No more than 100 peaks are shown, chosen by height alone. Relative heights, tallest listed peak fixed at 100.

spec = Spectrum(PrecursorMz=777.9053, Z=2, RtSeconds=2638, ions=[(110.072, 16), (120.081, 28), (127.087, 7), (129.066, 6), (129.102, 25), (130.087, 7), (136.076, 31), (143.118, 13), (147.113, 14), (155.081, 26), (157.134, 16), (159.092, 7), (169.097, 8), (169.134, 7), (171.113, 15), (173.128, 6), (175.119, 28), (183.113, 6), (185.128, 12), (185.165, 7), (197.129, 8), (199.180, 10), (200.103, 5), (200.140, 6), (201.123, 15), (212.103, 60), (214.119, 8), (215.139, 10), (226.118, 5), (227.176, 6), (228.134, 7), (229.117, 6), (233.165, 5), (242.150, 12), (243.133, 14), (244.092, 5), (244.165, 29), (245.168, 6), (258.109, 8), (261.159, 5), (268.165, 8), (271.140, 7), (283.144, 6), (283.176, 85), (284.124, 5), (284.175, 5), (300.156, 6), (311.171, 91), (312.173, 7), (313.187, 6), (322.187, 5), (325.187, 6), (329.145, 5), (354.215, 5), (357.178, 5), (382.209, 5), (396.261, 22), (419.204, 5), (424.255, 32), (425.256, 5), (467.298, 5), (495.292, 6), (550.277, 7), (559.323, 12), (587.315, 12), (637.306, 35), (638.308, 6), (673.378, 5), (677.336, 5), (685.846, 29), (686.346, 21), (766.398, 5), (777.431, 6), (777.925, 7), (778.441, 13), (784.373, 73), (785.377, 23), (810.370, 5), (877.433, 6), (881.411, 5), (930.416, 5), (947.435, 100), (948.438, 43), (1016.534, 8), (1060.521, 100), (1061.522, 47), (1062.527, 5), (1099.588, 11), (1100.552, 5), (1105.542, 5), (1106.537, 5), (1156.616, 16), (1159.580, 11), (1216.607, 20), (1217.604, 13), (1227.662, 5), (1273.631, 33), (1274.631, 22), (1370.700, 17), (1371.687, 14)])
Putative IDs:
1) LAPGGVLYFSNNFR (prob. 99%)
Mods: none
Formula: C73H107N19O19
Calculated monoisotopic mass: 1553.7991 Da
Mass error: -1.9 ppm
Bonds covered: 11 of 13
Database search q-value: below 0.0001
Annotated peaks:
y1 175.119
y2 322.187
y4 550.277
y5 637.306
y6 784.373
y7 947.435
y8 1060.521
y9 1159.580
y10 1216.607
y11 1273.631
y12²⁺ 685.846
b2 185.128
b6 495.292
y3-NH3 419.204
y7-NH3 930.416
y12-NH3²⁺ 677.336
a2 157.134
a6 467.298
int. PGG 212.103
int. GGV 214.119
int. APG 226.118
int. PGGV 311.171
int. PGGVL 424.255
int. PGGVLY 587.315
immonium F 120.081
immonium Y 136.076
int. PGGV 13C 312.173
int. PGGVL 13C 425.256
y5 13C 638.308
y12²⁺ 13C 686.346
y6 13C 785.377
y7 13C 948.438
y8 13C 1061.522
y8 13C2 1062.527
y10 13C 1217.604
y11 13C 1274.631

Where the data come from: Peptides were produced with trypsin as the protease. Data acquired on Q Exactive.